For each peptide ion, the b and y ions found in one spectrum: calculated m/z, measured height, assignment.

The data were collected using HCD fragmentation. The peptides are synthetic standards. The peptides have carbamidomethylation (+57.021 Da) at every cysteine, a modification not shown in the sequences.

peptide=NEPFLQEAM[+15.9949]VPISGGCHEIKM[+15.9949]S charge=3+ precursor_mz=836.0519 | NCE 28
244.093=69 <b2>
253.085=33 <y2>
341.146=32 <b3>
381.180=41 <y3>
488.214=15 <b4>
494.264=9 <y4>
561.239=19 <y10++>
601.298=16 <b5>
623.307=10 <y5>
666.308=88 <y12++>
715.842=19 <y13++>
729.357=17 <b6>
760.366=19 <y6>
789.360=15 <y14++>
824.878=23 <y15++>
858.399=12 <b7>
889.400=33 <y16++>
929.436=7 <b8>
953.429=25 <y17++>
1009.971=25 <y18++>
1034.439=19 <y9>
1121.471=36 <y10>
1132.031=31 <y20++>
1234.555=13 <y11>
1331.608=100 <y12>
1430.677=9 <y13>
1577.712=7 <y14>

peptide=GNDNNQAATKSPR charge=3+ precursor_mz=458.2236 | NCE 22
172.072=21 <b2>
175.119=4 <y1>
244.153=2 <y4++>
272.172=2 <y2>
287.099=6 <b3>
294.677=6 <y5++>
330.195=11 <y6++>
359.204=6 <y3>
365.714=13 <y7++>
429.743=13 <y8++>
486.765=33 <y9++>
543.786=30 <y10++>
588.346=3 <y5>
601.300=100 <y11++>
659.383=2 <y6>
730.421=2 <y7>

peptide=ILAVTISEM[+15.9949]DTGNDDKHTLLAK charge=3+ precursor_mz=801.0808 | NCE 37
147.113=26 <y1>
218.150=20 <y2>
227.175=100 <b2>
298.213=48 <b3>
331.234=12 <y3>
444.318=8 <y4>
545.366=10 <y5>
656.846=9 <y12++>
682.425=12 <y6>
810.520=8 <y7>
895.915=10 <y16++>
925.547=7 <y8>
1144.576=7 <y21++>
1211.638=10 <y11>
1312.686=8 <y12>
1427.713=7 <y13>

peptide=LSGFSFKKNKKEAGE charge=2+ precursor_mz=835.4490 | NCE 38
148.060=75 <y1>
201.123=98 <b2>
205.082=80 <y2>
258.145=100 <b3>
533.257=90 <y5>
633.346=76 <y11++>
661.352=80 <y6>
697.893=30 <b12++>
733.412=55 <b13++>
735.391=64 <y13++>
775.394=44 <y7>
778.907=58 <y14++>
895.504=39 <b8>
903.489=94 <y8>
1031.584=70 <y9>
1178.653=45 <y10>
1265.685=84 <y11>

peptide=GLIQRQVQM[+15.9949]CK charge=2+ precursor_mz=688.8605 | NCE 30
147.113=26 <y1>
171.113=18 <b2>
284.197=8 <b3>
307.143=89 <y2>
454.179=51 <y3>
535.792=9 <b9++>
547.266=17 <y8++>
568.357=21 <b5>
582.237=29 <y4>
603.808=47 <y9++>
660.350=8 <y10++>
696.415=27 <b6>
795.484=94 <b7>
809.364=7 <y6>
923.542=100 <b8>
965.466=9 <y7>
1070.578=50 <b9>
1093.524=22 <y8>
1230.608=9 <b10>

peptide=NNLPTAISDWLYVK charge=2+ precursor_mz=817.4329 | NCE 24
147.113=2 <y1>
229.093=72 <b2>
246.181=2 <y2>
342.177=58 <b3>
409.245=4 <y3>
439.230=1 <b4>
512.279=1 <y8++>
522.329=2 <y4>
540.278=1 <b5>
611.315=2 <b6>
646.848=23 <y11++>
703.390=11 <y12++>
708.408=3 <y5>
724.399=3 <b7>
811.431=1 <b8>
823.435=2 <y6>
910.467=13 <y7>
926.458=1 <b9>
1023.551=9 <y8>
1094.588=5 <y9>
1112.537=1 <b10>
1195.636=5 <y10>
1225.621=1 <b11>
1292.688=100 <y11>
1388.684=1 <b12>
1405.773=4 <y12>
1487.753=1 <b13>